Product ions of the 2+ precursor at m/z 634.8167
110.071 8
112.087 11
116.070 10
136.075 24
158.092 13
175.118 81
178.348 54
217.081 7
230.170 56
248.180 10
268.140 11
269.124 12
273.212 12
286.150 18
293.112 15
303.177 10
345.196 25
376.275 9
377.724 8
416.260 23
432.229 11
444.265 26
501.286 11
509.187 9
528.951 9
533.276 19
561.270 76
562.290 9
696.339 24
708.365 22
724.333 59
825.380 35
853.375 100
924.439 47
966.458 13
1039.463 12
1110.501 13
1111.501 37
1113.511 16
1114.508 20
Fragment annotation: 112.09 [imm(R-NH3)]; 136.08 [imm(Y)]; 158.09 [y1-NH3]; 175.12 [y1]; 217.08 [int SE]; 230.17 [tag ion]; 286.15 [y2-NH3]; 293.11 [int EY]; 303.18 [y2]; 345.20 [b1]; 416.26 [y3]; 432.23 [b2]; 509.19 [int SEYE]; 533.28 [a3]; 561.27 [b3]; 696.34 [a4]; 708.37 [y5]; 724.33 [b4]; 825.38 [a5]; 853.38 [b5]; 924.44 [y7]; 966.46 [b6]
ID: [+229.1629]-DSEYEIQR
Estimated probability: 99%
Mods: a TMT 6/10/11-plex tag on the N-terminus
Precursor error: -4.6 ppm
Share of listed intensity explained: 71%
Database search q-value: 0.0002
Precursor neutral mass: 1267.619 Da

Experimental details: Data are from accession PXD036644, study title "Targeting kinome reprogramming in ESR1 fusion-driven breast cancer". Species listed for the study: Homo sapiens and Mus musculus. Sample conditions: material: patient-derived xenograft tumor; clinical group: ER-positive breast cancer; fraction: 04. Cleavage enzyme: trypsin. Spectra were acquired by HCD fragmentation; the instrument was LTQ Orbitrap.